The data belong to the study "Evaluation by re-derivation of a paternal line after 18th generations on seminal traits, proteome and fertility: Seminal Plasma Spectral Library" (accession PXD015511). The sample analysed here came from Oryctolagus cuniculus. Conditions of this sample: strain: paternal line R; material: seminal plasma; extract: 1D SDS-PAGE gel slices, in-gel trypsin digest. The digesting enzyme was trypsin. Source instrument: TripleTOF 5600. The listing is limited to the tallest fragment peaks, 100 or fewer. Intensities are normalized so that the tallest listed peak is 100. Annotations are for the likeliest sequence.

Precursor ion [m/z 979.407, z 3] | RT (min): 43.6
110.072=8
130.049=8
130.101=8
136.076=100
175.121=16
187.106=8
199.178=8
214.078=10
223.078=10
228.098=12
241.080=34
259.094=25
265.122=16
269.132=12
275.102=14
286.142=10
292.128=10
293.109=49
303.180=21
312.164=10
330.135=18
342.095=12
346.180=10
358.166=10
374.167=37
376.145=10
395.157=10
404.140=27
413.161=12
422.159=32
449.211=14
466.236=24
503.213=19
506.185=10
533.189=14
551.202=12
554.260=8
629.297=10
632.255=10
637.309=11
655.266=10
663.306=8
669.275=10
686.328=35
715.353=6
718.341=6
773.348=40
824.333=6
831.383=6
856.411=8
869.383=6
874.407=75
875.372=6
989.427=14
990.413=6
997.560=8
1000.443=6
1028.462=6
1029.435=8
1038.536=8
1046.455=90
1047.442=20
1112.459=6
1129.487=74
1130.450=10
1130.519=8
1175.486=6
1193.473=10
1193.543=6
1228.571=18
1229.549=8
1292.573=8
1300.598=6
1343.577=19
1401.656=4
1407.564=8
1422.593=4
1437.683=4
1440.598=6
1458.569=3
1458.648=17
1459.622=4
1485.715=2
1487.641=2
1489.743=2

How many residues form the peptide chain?
Residues: 25.

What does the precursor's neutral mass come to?
A neutral mass of 2935.199 Da follows from (m/z − 1.00728) × 3.

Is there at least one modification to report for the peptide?
Yes, as follows: oxidation on M16.

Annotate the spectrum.
* 175.12 = y1
* 303.18 = y2
* 466.24 = y3
* 629.30 = y4
* 686.33 = y5
* 773.35 = y6
* 874.41 = y7
* 989.43 = y8
* 1046.46 = y9
* 1193.47 = y10
* 1292.57 = y11
* 1407.56 = y12
* 449.21 = y3-NH3
* 856.41 = y7-H2O
* 1028.46 = y9-H2O
* 1029.44 = y9-NH3
* 1129.49 = y10-CH4SO
* 1175.49 = y10-H2O
* 1343.58 = y12-CH4SO
* 374.17 = b3-NH3
* 503.21 = b4-NH3
* 632.26 = b5-NH3
* 241.08 = internal EE-H2O
* 259.09 = internal EE
* 292.13 = internal YQ
* 395.16 = internal YGSS
* 136.08 = imm Y

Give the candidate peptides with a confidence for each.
{"QVYEEEYGSSLEDDVM(+15.99)GDTSGYYQR": "high, 98%"}

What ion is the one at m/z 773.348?
m/z 773.348 is identified as y6, representing the last 6 residues (SGYYQR), charge 1+.

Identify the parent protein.
Annexin (ANXA5, G1TED6), residues 127 to 151.

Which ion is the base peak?
At m/z 136.076: imm Y, corresponding to the immonium ion of tyrosine.